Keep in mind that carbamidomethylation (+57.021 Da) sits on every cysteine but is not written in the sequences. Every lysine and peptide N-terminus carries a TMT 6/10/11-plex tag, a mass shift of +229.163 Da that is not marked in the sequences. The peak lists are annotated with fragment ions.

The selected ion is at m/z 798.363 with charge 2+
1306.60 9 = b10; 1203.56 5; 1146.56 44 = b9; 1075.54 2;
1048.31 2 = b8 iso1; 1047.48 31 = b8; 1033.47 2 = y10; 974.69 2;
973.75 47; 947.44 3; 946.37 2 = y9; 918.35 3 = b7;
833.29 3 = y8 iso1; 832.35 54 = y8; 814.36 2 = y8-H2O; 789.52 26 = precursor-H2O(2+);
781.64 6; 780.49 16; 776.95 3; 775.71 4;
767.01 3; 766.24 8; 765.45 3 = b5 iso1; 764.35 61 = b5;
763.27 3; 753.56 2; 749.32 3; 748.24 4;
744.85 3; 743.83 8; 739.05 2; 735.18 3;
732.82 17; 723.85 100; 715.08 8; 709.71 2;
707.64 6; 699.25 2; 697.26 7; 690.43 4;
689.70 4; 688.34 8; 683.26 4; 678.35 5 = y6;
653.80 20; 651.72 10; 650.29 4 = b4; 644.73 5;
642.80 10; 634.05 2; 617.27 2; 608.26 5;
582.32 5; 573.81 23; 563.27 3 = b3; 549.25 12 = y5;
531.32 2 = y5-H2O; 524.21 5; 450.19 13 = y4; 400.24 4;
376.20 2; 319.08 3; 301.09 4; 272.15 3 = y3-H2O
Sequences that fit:
- GEM(ox)SNPGEVCSAL: 99%
Formula: C61[13C]4H107N16[15N]O25S2; Theoretical neutral mass: 1594.7170 Da; Matched intensity: 42%; Protein's organism: Rattus norvegicus; Measured neutral mass: 1594.711 Da; Termini: one end was not made by the enzyme

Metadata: Biological source: Rattus norvegicus. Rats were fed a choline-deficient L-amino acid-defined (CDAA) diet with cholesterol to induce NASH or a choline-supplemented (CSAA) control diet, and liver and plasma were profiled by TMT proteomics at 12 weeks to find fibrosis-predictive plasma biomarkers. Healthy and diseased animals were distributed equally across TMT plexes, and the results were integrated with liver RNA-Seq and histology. The peptides result from digestion with trypsin. The measurements used Orbitrap Fusion Lumos as the mass spectrometer and CID for fragmentation. Fragment masses are of low resolution, good to about 0.5 m/z.